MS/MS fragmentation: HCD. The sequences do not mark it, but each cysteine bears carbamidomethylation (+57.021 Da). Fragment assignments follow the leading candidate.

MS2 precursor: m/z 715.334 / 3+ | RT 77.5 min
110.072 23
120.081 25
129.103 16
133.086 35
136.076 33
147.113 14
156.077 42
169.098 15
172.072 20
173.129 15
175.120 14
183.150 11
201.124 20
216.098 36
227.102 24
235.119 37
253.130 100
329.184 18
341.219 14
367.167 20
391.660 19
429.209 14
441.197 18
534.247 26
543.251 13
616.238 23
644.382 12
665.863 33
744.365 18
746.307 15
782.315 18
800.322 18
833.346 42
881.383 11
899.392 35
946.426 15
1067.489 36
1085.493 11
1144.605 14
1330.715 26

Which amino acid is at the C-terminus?
Histidine (H)

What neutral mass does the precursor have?
2142.980 Da [(m/z − 1.00728) × 3].

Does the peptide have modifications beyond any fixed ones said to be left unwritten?
None to report.

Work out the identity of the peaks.
156.08 is y(1) +H, 253.13 is y(2) +P, 367.17 is y(3) +N, 746.31 is y(6) +ESY, 833.35 is y(7) +S, 946.43 is y(8) +L, 616.24 is b(5), 800.32 is b(7) +PS, 899.39 is b(8) +V, 1085.49 is b(10) +VS, 235.12 is y(2)-H2O, 782.32 is b(7)-H2O, 881.38 is b(8)-H2O, 1067.49 is b(10)-H2O, 173.13 is internal SL-CO, 201.12 is internal SL, 227.10 is internal PE, 110.07 is imm(H), 136.08 is imm(Y)

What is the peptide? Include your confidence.
TPEQCPSVVSLLSESYNPH
P(correct): 98%

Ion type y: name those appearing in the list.
y1, y2, y3, y6, y7 and y8.

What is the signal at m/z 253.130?
m/z 253.130 = y(2); the last 2 residues (PH), charge 1+.

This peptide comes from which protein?
26S proteasome non-ATPase regulatory subunit 1 (PSMD1, Q99460), residues 629 to 647.

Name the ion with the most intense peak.
m/z 253.130 is y(2): the last 2 residues (PH), charge 1+.